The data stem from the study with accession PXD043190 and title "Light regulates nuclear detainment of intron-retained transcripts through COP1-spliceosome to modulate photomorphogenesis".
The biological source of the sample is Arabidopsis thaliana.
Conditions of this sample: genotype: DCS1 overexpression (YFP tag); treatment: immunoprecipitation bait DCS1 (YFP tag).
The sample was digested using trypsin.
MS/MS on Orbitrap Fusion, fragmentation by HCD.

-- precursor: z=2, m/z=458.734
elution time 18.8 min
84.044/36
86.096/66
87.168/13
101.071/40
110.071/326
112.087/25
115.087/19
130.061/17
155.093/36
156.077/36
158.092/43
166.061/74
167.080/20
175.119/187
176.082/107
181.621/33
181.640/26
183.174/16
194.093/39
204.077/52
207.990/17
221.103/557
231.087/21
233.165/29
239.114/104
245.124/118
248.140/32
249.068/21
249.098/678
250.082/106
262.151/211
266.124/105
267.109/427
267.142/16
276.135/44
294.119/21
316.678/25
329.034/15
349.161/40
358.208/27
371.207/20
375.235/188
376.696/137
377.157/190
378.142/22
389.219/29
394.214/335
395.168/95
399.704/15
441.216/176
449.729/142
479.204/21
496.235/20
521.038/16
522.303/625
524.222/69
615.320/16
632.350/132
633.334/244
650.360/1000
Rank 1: EHQFISR
ID confidence: near certain, 99%
Modified residues: none
Chemical formula: C40H61N13O12
Intensity explained: 76%
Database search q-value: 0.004
Neutral mass: 915.453 Da
Peak assignments:
* 175.119 = y1+
* 262.151 = y2+
* 375.235 = y3+
* 522.303 = y4+
* 650.360 = y5+
* 394.214 = y6++
* 267.109 = b2+
* 395.168 = b3+
* 158.092 = y1-NH3+
* 245.124 = y2-NH3+
* 358.208 = y3-NH3+
* 632.350 = y5-H2O+
* 633.334 = y5-NH3+
* 316.678 = y5-H2O++
* 249.098 = b2-H2O+
* 377.157 = b3-H2O+
* 378.142 = b3-NH3+
* 524.222 = b4-H2O+
* 239.114 = a2+
* 449.729 = parent-H2O++
* 248.140 = internal QF-CO
* 266.124 = internal HQ
* 276.135 = internal QF
* 389.219 = internal QFI
* 84.044 = Imm-E-H2O
* 86.096 = Imm-L/I
* 101.071 = Imm-Q
* 110.071 = Imm-H
* 112.087 = Imm-R-NH3